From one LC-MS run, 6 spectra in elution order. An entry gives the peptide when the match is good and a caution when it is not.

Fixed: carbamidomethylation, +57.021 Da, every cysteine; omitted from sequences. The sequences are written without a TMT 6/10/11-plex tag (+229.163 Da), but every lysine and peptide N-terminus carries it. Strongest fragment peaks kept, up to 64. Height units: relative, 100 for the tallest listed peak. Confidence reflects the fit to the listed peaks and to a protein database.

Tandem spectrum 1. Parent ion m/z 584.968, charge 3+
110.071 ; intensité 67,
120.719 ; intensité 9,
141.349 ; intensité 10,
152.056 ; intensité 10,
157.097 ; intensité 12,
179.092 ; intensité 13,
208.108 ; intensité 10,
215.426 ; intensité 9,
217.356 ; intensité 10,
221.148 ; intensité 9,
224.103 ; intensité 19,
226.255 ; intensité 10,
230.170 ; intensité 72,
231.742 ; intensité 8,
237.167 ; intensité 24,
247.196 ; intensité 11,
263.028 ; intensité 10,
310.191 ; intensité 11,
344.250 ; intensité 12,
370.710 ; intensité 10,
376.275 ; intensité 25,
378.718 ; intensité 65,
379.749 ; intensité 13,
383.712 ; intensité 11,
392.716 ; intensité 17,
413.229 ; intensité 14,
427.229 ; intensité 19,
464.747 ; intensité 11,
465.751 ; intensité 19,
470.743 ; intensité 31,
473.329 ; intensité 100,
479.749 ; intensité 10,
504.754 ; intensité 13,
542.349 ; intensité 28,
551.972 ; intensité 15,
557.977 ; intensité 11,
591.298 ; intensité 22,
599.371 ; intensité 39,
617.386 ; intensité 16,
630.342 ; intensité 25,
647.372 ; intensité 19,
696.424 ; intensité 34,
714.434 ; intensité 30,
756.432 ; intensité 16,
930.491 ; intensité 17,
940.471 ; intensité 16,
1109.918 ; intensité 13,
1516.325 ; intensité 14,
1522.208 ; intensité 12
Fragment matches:
m/z 376.275: y1
m/z 473.329: y2
m/z 237.167: y2 2+
m/z 617.386: y4
m/z 714.434: y5
m/z 647.372: b4
m/z 392.716: b5 2+
m/z 542.349: y3-H2O
m/z 599.371: y4-H2O
m/z 696.424: y5-H2O
m/z 630.342: b4-NH3
m/z 383.712: b5-H2O 2+
m/z 427.229: b6-H3PO4 2+
m/z 940.471: b7-H3PO4
m/z 470.743: b7-H3PO4 2+
m/z 591.298: b10-H3PO4 2+
m/z 551.972: prec-H3PO4 3+
m/z 110.071: imm(H)
m/z 230.170: intact tag
ID: RSSSHS[Phospho]SPGSPK isolated at M+1 (50%); alternatively RSSSHSS[Phospho]PGSPK isolated at M+1 (35%); alternatively RSSSHSSPGS[Phospho]PK isolated at M+1 (5%)
Protein's organism: Homo sapiens

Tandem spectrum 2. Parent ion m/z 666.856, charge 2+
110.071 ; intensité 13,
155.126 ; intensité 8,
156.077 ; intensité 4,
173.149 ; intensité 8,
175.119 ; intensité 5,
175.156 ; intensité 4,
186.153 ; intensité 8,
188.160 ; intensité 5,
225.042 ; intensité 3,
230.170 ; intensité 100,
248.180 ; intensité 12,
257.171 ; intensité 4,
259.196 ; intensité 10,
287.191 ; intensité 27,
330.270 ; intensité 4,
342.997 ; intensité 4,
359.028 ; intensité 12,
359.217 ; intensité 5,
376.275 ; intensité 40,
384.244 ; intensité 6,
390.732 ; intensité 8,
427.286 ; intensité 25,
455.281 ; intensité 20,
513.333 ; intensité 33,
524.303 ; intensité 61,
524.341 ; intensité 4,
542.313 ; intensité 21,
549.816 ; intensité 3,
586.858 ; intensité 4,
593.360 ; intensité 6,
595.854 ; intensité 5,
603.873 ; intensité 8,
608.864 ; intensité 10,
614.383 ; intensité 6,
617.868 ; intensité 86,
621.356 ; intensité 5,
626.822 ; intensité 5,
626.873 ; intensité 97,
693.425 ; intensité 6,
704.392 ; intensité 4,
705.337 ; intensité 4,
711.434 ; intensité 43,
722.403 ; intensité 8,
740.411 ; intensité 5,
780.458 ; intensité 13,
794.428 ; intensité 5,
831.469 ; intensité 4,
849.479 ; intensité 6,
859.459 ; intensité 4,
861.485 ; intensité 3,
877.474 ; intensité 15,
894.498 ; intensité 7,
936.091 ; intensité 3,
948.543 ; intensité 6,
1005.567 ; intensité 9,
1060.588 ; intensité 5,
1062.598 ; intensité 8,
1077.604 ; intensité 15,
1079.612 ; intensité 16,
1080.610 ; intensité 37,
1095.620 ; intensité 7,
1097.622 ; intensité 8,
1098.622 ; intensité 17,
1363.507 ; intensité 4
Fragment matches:
m/z 376.275: y1
m/z 513.333: y2
m/z 614.383: y3
m/z 711.434: y4
m/z 287.191: b1
m/z 384.244: b2
m/z 455.281: b3
m/z 693.425: y4-H2O
m/z 780.458: y5-H3PO4
m/z 390.732: y5-H3PO4 2+
m/z 948.543: y7-H3PO4
m/z 524.303: b4-H3PO4
m/z 621.356: b5-H3PO4
m/z 722.403: b6-H3PO4
m/z 859.459: b7-H3PO4
m/z 259.196: a1
m/z 427.286: a3
m/z 617.868: prec-H3PO4 2+
m/z 110.071: imm(H)
m/z 230.170: intact tag
ID: GPAS[Phospho]PTHK (99%)
PTMs: phosphorylation on S4
Formula: C50[13C]8H96N13[15N]2O18P
Share of listed intensity explained: 54%
Protein's organism: Homo sapiens

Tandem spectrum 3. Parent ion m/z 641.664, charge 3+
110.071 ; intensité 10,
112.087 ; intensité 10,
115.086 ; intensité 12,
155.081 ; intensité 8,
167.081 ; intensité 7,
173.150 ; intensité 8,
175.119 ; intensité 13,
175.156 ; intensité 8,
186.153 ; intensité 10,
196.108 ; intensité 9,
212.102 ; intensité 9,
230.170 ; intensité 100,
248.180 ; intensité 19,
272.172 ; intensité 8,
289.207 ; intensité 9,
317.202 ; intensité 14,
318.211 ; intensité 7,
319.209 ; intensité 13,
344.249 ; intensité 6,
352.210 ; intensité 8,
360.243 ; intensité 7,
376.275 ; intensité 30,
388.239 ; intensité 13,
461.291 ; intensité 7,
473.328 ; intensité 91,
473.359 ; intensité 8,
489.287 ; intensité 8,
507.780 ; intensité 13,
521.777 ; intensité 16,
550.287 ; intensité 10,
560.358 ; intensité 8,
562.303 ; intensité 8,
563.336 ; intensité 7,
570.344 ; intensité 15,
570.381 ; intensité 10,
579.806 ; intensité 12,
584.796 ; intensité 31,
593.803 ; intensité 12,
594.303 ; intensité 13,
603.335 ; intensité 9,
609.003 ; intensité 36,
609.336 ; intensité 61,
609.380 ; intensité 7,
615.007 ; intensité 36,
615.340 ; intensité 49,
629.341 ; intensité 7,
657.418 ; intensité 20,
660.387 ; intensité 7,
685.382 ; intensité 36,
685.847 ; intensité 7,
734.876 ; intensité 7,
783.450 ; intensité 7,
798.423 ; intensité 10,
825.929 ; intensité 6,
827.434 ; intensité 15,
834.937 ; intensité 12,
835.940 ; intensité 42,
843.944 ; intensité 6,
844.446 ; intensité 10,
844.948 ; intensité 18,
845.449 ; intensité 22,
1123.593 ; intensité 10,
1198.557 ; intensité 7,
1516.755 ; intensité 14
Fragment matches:
m/z 376.275: y1
m/z 473.328: y2
m/z 560.358: y3
m/z 657.418: y4
m/z 317.202: b1
m/z 388.239: b2
m/z 489.287: b3
m/z 521.777: b9 2+
m/z 550.287: b10 2+
m/z 272.172: y3-NH3 2+
m/z 783.450: y6-H3PO4
m/z 1123.593: y10-H3PO4
m/z 562.303: y10-H3PO4 2+
m/z 685.382: b5-NH3
m/z 584.796: b11-H3PO4 2+
m/z 289.207: a1
m/z 360.243: a2
m/z 461.291: a3
m/z 609.003: prec-H3PO4 3+
m/z 212.102: internal PGG
m/z 112.087: imm(R-NH3)
m/z 230.170: intact tag
m/z 609.336: prec-H3PO4 3+ 13C
ID: SATGRPGGEGS[Phospho]PSPK (98%)
PTMs: phosphorylation on S11
Formula: C72[13C]8H134N21[15N]2O29P
Share of listed intensity explained: 51%
Protein's organism: Homo sapiens

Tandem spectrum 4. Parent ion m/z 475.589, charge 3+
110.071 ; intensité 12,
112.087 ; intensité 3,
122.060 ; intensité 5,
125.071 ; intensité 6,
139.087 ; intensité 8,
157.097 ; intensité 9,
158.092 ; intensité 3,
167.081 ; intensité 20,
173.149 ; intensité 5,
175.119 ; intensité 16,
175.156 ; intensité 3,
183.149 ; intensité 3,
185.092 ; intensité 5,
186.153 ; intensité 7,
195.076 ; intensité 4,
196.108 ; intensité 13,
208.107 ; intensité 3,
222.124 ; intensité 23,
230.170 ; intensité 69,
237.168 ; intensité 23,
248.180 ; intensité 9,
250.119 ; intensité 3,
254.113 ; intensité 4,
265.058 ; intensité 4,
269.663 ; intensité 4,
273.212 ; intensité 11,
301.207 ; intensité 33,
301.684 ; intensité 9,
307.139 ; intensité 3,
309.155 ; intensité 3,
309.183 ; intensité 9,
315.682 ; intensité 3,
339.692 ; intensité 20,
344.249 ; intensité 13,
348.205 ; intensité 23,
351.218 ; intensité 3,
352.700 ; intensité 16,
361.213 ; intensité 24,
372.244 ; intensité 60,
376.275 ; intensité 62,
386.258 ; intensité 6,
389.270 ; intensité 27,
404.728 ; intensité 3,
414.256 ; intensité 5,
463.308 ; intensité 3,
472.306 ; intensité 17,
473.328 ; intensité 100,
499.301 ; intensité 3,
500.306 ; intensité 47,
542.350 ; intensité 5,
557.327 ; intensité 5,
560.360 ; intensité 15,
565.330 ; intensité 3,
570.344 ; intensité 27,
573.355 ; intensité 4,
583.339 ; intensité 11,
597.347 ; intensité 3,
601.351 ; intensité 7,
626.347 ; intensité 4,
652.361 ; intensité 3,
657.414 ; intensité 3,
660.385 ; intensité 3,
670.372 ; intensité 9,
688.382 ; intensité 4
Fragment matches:
m/z 376.275: y1
m/z 473.328: y2
m/z 237.168: y2 2+
m/z 560.360: y3
m/z 657.414: y4
m/z 301.207: b1
m/z 372.244: b2
m/z 500.306: b3
m/z 601.351: b4
m/z 542.350: y3-H2O
m/z 583.339: b4-H2O
m/z 670.372: b5-H3PO4
m/z 273.212: a1
m/z 344.249: a2
m/z 472.306: a3
m/z 573.355: a4
m/z 157.097: internal PS-CO
m/z 167.081: internal PS-H2O
m/z 185.092: internal PS
m/z 265.058: internal S[Phospho]P
m/z 230.170: intact tag
ID: AAQTS[Phospho]PSPK (95%)
PTMs: phosphorylation on S5
Formula: C53[13C]8H104N13[15N]2O21P
Share of listed intensity explained: 61%
Protein's organism: Homo sapiens

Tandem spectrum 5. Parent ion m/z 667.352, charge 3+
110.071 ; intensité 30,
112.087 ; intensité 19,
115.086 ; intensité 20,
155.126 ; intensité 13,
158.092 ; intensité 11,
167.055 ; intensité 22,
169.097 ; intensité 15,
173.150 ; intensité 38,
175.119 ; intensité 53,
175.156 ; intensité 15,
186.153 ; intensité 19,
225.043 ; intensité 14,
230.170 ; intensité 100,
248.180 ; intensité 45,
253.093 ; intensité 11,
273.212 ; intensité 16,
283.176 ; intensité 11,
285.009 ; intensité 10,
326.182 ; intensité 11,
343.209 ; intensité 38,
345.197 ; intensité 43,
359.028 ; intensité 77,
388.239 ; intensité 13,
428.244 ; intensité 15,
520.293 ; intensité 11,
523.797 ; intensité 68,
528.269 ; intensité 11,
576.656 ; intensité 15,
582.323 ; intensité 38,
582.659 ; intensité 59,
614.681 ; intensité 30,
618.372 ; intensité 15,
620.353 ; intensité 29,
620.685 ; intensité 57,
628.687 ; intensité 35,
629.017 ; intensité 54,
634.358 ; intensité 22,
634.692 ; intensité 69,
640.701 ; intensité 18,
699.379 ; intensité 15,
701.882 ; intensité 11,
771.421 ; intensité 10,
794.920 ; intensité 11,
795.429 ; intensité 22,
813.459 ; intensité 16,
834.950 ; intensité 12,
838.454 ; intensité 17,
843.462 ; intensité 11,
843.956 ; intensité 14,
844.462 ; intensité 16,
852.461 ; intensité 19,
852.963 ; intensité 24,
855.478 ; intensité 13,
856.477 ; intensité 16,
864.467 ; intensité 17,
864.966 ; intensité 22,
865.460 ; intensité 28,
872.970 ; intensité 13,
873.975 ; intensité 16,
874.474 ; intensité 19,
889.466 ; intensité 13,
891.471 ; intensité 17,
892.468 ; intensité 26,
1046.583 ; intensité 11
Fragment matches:
m/z 175.119: y1
m/z 343.209: y3
m/z 345.197: b1
m/z 1046.583: b6
m/z 523.797: b6 2+
m/z 158.092: y1-NH3
m/z 326.182: y3-NH3
m/z 855.478: y8-H3PO4
m/z 428.244: y8-H3PO4 2+
m/z 701.882: b10-H3PO4 2+
m/z 388.239: a2
m/z 634.358: prec-H3PO4 3+
m/z 112.087: imm(R-NH3)
m/z 230.170: intact tag
m/z 634.692: prec-H3PO4 3+ 13C
m/z 856.477: y8-H3PO4 13C
ID: DAGKTDSSS[Phospho]LRPAR isolated at M+1 (35%); alternatively DAGKTDS[Phospho]SSLRPAR isolated at M+1 (30%); alternatively DAGKTDSS[Phospho]SLRPAR isolated at M+1 (20%); alternatively none of these (15%)
Protein's organism: Homo sapiens

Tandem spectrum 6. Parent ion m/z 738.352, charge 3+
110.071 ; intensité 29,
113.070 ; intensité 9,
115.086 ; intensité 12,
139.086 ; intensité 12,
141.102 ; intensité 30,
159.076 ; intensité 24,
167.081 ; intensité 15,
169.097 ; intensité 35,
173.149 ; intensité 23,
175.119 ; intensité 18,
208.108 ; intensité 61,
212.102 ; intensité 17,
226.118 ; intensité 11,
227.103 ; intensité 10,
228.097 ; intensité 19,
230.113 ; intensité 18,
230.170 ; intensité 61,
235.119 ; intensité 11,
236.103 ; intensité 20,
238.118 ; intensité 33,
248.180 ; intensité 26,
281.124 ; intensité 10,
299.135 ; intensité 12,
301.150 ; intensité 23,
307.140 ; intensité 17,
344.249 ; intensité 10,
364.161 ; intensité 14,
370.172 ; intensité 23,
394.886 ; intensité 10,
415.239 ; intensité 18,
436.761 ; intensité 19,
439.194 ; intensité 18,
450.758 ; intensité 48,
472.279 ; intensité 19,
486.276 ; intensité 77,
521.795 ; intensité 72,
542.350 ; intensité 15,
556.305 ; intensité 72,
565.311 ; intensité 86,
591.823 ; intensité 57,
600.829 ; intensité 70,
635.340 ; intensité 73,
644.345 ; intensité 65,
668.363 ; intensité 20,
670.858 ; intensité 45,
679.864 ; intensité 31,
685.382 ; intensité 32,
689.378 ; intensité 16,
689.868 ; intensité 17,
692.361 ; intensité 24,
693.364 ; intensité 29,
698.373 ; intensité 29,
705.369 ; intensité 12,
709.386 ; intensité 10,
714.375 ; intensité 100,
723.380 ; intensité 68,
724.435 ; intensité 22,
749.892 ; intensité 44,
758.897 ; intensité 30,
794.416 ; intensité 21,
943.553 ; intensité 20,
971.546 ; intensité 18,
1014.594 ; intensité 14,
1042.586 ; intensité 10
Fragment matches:
m/z 301.150: y4
m/z 415.239: b6 2+
m/z 450.758: b7 2+
m/z 971.546: b8
m/z 486.276: b8 2+
m/z 1042.586: b9
m/z 521.795: b9 2+
m/z 565.311: b10 2+
m/z 600.829: b11 2+
m/z 644.345: b12 2+
m/z 679.864: b13 2+
m/z 723.380: b14 2+
m/z 758.897: b15 2+
m/z 794.416: b16 2+
m/z 370.172: y5-H3PO4
m/z 724.435: b5-H2O
m/z 556.305: b10-H2O 2+
m/z 591.823: b11-H2O 2+
m/z 635.340: b12-H2O 2+
m/z 670.858: b13-H2O 2+
m/z 714.375: b14-H2O 2+
m/z 749.892: b15-H2O 2+
m/z 943.553: a8
m/z 1014.594: a9
m/z 141.102: internal AP-CO
m/z 159.076: internal SA
m/z 169.097: internal AP
m/z 212.102: internal SAA-H2O
m/z 226.118: internal PAG
m/z 230.113: internal SAA
m/z 230.170: intact tag
ID: RSTAPSAAASASASAAASS[Phospho]PAGG (90%); alternatively RSTAPSAAASASASAAAS[Phospho]SPAGG (5%)
PTMs: phosphorylation on S19
Formula: C83[13C]4H147N27[15N]O37P
Share of listed intensity explained: 67%
Protein's organism: Homo sapiens

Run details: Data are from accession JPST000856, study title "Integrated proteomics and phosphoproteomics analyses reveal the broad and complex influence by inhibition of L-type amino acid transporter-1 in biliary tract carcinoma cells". Species of origin: Homo sapiens. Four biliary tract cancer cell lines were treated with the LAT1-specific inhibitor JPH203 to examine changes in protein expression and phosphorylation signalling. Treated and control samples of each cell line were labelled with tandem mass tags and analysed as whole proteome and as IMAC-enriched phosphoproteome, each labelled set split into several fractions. The sample: strain: HuCCT1; material: biliary tract cancer cells; extract: IMAC phosphopeptide enrichment. Proteins were proteolysed with trypsin. The measurements were made on Q Exactive.